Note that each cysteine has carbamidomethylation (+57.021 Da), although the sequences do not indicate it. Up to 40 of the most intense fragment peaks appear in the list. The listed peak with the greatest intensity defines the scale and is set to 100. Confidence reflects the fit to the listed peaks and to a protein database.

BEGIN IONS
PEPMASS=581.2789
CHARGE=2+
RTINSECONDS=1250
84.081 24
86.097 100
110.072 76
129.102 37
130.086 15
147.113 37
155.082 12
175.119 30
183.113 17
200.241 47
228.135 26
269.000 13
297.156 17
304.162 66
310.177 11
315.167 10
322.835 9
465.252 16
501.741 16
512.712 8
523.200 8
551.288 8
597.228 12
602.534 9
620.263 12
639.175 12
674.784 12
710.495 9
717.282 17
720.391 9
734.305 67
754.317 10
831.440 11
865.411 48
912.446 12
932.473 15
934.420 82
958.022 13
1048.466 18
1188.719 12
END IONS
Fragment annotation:
| m/z | ion |
|---|---|
| 175.119 | y1 |
| 304.162 | y2 |
| 620.263 | y5 |
| 734.305 | y6 |
| 934.420 | y8 |
| 1048.466 | y9 |
| 228.135 | b2 |
| 315.167 | b3 |
| 717.282 | y6-NH3 |
| 297.156 | b3-H2O |
| 86.097 | immonium L/I |
Call: INSINSNDER
ID confidence: very strong, 99%
Theoretical neutral mass: 1160.5422 Da; Intensity explained: 45%; Cleavages seen: 7 of 9; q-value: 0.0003; Source protein: ATP-dependent zinc metalloprotease FtsH (ftsH, A0A0B7GPU4); Position in protein: 314-323; Measured neutral mass: 1160.543 Da; Order not shown by the fragments: S6-D8

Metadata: Sample conditions: organism: Treponema phagedenis; material: cell pellet. Protease: trypsin. The peptides were measured on Q Exactive.